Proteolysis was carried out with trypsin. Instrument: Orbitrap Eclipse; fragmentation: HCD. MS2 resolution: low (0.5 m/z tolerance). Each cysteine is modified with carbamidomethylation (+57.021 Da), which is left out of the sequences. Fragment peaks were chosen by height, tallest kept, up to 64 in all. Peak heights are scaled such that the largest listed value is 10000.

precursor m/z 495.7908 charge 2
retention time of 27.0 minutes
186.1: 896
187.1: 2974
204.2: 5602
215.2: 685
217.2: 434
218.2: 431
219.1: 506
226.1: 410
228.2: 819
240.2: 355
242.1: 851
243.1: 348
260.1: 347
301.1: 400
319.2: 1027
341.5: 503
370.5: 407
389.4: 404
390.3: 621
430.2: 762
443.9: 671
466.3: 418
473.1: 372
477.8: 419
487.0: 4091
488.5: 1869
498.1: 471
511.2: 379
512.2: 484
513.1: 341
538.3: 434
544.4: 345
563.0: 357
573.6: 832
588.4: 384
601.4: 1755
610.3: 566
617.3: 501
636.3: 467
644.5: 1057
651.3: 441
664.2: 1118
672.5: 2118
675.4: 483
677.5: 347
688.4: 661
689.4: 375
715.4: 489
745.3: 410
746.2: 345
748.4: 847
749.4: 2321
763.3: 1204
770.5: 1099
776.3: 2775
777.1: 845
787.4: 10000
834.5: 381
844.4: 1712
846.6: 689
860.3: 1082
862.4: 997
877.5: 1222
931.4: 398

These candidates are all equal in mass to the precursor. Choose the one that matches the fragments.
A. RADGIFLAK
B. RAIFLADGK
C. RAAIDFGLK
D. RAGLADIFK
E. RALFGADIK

B = RAIFLADGK.

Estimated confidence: 0.99
Ions assigned: b7 at 787.4, y2 at 204.2, p-H2O²⁺ at 487.0, y2-NH3 at 187.1, b6 at 672.5, b5 at 601.4, b8 at 844.4, y7 at 763.3, b7-NH3 at 770.5, a6 at 644.5, y3 at 319.2, y2-H2O at 186.1, b2 at 228.2, y4 at 390.3, y8 at 834.5